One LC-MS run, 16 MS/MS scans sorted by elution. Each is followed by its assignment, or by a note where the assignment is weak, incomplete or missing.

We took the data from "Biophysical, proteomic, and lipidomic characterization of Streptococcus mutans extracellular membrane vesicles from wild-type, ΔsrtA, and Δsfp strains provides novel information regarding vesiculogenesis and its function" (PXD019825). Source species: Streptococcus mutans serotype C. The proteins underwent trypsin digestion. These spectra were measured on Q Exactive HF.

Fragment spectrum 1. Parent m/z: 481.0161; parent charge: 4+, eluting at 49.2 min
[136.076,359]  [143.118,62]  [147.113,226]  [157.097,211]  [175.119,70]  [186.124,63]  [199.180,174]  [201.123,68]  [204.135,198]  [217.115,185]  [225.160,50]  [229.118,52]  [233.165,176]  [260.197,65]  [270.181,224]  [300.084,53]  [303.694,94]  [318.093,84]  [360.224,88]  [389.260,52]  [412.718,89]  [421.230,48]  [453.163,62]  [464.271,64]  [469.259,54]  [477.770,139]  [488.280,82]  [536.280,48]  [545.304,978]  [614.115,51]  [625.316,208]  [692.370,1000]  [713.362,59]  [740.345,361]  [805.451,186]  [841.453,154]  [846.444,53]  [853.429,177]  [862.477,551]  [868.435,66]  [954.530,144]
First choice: unassigned
Several fragments fit a peptide of similar m/z: VGLFGGAGVGK (2+, m/z 481.28): 147.113 (y(1)+), 157.097 (b(2)+), 204.135 (y(2)+), 270.181 (b(3)+), 360.224 (y(4)+), 488.280 (y(6)+), 545.304 (y(7)+), 692.370 (y(8)+), 862.477 (y(10)+)

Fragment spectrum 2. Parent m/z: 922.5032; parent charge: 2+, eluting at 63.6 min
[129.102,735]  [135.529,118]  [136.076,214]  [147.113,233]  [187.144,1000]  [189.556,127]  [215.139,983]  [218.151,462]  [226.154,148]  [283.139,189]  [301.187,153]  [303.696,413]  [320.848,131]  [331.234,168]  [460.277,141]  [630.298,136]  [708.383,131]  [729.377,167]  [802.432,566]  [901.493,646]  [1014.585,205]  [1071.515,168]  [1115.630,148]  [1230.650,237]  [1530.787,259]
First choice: unknown

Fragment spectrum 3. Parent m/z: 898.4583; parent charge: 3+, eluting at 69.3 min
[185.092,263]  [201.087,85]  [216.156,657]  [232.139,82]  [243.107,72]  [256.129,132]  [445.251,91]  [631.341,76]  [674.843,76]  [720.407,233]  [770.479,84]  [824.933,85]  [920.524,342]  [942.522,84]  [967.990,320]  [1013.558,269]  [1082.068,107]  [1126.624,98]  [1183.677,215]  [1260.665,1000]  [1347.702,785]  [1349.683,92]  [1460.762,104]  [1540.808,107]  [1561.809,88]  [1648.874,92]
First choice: not identified

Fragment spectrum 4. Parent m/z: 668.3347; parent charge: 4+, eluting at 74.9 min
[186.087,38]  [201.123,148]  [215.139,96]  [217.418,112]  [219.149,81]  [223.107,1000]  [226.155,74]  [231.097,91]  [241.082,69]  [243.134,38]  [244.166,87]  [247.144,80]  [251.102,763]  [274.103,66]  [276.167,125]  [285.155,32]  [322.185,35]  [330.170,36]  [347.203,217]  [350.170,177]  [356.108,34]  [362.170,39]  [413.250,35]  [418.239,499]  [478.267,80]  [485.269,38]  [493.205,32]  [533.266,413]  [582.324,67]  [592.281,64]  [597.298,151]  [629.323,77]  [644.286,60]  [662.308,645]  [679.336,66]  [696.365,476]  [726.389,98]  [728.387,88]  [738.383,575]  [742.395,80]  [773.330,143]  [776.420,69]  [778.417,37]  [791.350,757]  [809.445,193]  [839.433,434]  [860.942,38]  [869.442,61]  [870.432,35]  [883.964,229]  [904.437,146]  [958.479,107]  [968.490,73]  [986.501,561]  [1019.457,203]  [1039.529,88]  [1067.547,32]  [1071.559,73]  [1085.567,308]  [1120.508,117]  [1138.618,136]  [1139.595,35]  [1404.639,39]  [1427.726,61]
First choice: unknown
Several fragments fit a peptide of similar m/z: NPKGEAVITEVKGQVTDIEEDAATR (4+, m/z 668.34): 276.167 (y(2)+), 347.203 (y(3)+), 418.239 (y(4)+), 533.266 (y(5)+), 597.298 (b(6)+), 662.308 (y(6)+), 696.365 (b(7)+), 791.350 (y(7)+), 904.437 (y(8)+), 1019.457 (y(9)+), 1120.508 (y(10)+), 1138.618 (b(11)+)

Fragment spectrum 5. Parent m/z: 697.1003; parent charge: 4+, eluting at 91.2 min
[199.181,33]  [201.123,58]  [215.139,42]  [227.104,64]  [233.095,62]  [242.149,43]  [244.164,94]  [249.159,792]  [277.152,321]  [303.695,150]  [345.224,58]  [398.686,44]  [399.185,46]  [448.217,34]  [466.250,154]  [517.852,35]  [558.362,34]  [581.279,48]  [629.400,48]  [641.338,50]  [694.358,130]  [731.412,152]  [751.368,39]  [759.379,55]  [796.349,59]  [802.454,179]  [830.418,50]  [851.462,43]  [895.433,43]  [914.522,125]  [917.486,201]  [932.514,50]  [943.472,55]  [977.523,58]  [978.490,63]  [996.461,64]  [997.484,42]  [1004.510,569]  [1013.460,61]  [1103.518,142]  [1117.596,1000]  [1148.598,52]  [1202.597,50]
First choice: no reliable match

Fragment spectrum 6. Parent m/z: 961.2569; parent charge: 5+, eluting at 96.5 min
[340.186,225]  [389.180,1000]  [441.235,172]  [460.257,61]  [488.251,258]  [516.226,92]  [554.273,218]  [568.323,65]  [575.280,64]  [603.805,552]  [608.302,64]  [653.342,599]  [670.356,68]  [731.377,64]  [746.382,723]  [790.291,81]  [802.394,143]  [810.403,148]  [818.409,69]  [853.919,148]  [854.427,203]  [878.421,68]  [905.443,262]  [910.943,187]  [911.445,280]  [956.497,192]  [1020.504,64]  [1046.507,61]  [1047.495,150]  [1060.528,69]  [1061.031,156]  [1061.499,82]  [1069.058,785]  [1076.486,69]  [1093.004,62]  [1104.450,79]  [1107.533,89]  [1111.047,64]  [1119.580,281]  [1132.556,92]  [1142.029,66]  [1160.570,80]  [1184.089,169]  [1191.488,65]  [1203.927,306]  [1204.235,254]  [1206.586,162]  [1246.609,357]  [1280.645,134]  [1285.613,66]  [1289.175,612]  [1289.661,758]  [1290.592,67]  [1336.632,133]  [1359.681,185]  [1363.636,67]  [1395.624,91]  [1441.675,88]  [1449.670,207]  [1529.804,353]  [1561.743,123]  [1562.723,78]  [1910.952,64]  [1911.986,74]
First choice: unidentified

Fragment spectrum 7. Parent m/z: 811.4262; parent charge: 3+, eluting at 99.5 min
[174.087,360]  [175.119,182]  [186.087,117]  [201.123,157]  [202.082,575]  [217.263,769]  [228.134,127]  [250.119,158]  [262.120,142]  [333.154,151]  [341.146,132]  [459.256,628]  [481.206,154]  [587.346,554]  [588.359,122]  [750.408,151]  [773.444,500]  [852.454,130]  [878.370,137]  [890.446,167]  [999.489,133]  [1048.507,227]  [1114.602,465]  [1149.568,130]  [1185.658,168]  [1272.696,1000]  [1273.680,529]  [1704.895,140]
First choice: no reliable match

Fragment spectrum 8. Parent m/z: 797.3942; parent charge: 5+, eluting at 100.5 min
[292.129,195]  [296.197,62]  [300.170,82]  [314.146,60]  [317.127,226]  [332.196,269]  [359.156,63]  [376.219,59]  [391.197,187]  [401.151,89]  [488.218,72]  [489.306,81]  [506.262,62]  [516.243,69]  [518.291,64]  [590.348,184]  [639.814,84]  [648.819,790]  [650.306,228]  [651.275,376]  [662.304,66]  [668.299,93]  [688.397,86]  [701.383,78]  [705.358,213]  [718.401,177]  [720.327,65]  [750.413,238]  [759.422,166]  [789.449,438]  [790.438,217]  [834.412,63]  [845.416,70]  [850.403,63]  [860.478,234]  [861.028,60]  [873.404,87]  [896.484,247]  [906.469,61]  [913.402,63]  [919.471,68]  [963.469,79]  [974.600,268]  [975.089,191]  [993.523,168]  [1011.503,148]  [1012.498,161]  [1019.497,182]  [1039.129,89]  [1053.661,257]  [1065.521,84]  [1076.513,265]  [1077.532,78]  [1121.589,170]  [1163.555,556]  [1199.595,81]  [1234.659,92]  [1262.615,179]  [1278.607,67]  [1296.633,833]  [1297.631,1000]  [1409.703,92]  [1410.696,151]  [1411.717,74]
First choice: not identified

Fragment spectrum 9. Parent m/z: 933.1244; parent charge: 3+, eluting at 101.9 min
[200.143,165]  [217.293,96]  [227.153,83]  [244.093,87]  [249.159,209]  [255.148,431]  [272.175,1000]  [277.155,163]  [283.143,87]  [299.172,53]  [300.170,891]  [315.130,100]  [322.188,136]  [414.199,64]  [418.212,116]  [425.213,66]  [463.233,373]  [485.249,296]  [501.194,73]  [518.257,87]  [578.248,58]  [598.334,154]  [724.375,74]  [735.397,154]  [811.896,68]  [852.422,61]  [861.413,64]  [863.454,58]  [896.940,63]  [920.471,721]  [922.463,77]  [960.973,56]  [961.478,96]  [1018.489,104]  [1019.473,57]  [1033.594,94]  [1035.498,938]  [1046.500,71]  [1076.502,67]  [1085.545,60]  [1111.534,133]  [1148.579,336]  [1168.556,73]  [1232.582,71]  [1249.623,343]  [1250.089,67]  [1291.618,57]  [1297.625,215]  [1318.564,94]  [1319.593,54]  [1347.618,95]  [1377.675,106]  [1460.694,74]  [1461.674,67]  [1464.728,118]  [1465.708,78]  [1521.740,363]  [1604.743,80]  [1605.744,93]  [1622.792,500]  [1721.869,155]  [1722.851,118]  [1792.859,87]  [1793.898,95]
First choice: unassigned

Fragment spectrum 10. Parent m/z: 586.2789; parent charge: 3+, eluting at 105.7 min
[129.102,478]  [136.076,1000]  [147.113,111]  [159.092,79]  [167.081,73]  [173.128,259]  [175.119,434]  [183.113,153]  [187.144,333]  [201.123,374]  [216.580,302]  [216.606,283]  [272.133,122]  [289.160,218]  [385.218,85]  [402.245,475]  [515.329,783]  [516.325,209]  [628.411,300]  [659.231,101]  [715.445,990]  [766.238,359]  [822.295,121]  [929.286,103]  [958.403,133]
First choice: unidentified

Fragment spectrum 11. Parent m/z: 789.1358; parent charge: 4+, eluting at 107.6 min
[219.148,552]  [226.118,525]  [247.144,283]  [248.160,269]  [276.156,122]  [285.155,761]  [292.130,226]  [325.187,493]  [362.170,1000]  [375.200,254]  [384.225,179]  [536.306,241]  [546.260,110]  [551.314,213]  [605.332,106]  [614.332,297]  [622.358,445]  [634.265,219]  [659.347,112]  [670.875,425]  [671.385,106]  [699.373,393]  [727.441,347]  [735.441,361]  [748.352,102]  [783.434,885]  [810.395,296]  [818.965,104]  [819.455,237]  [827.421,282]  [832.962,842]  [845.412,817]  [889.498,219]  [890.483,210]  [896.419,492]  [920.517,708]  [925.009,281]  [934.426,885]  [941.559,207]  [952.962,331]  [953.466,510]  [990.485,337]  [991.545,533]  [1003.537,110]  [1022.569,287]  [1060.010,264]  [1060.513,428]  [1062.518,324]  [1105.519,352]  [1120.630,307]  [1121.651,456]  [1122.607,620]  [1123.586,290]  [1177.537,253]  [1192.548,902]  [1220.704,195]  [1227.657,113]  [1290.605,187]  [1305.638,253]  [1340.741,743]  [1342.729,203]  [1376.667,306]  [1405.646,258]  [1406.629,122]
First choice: none found

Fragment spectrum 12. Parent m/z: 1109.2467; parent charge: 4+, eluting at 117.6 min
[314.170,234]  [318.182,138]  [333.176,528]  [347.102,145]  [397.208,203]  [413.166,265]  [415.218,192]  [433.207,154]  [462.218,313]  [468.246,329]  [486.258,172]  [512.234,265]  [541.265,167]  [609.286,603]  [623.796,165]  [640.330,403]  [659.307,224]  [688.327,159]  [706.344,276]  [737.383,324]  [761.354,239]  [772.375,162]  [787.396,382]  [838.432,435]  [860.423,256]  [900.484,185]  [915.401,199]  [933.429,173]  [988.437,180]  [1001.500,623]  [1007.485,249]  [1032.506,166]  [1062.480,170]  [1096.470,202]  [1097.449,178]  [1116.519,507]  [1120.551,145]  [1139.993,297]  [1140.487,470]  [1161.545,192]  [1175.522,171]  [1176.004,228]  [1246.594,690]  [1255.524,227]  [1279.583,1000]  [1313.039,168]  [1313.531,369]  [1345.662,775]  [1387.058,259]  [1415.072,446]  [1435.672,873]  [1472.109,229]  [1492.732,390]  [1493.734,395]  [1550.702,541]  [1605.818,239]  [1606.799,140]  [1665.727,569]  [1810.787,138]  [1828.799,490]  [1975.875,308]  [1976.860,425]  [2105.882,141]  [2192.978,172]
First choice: no confident match

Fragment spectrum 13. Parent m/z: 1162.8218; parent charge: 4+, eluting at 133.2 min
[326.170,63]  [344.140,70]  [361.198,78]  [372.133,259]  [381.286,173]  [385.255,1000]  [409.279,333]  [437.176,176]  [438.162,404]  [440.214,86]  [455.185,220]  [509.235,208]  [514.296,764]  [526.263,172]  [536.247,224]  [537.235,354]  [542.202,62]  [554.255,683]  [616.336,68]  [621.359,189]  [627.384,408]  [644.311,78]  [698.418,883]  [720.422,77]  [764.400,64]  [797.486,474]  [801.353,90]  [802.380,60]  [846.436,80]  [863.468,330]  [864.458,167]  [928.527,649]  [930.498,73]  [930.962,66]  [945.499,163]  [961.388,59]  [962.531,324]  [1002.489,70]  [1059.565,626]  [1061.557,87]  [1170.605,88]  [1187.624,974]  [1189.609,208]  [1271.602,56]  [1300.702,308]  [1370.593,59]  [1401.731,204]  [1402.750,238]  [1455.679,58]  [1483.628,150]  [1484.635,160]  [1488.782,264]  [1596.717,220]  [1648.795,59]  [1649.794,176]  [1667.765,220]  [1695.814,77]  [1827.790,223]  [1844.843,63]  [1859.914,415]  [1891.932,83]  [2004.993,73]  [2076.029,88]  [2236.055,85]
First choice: unknown

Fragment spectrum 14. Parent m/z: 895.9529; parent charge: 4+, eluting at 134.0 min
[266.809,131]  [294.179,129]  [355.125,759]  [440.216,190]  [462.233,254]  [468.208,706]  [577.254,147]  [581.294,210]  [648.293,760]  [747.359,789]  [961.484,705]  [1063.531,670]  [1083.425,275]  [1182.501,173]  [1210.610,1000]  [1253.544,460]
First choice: no peptide assigned

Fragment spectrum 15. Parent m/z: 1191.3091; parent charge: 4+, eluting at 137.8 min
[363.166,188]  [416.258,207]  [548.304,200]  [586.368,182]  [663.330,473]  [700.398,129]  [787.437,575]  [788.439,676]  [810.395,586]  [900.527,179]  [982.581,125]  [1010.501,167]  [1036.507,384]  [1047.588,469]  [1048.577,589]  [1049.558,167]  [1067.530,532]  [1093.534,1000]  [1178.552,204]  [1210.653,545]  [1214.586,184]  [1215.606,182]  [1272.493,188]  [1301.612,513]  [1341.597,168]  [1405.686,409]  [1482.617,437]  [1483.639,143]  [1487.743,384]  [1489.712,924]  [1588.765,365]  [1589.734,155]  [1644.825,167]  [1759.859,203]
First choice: no confident match
Several fragments fit a peptide of similar m/z: AAANESYGYTEDPIVSSDIVGMSFGSLFDATQTK (3+, m/z 1191.22): 548.304 (y(5)+), 663.330 (y(6)+), 810.395 (y(7)+), 1067.530 (y(10)+), 1272.493 (b(12)+), 1588.765 (y(15)+)

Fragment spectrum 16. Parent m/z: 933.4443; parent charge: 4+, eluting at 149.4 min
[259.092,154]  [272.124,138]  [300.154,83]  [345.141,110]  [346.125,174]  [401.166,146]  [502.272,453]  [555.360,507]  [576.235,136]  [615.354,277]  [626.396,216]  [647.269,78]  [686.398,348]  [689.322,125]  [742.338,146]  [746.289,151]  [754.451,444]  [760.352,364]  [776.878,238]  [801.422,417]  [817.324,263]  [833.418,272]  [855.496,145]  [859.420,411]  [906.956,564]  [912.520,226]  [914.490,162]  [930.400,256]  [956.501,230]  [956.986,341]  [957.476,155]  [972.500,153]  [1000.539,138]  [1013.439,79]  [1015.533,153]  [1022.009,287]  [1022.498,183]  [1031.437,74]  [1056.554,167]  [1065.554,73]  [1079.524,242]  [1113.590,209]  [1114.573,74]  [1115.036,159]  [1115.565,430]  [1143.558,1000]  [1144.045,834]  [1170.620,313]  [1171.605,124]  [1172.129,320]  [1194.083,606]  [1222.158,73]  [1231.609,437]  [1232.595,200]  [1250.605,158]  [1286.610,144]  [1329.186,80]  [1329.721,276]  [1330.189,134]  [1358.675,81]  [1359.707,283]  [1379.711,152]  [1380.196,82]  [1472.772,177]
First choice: none found
Several fragments fit a peptide of similar m/z: AM[+15.9949]LEDIAVLTGGTVITEDLGLELKDTTIDALGQAAR (4+, m/z 933.24): 502.272 (y(5)+), 576.235 (b(5)+), 615.354 (y(6)+), 686.398 (y(7)+), 689.322 (b(6)+), 760.352 (b(7)+), 801.422 (y(8)+), 859.420 (b(8)+), 972.500 (b(9)+)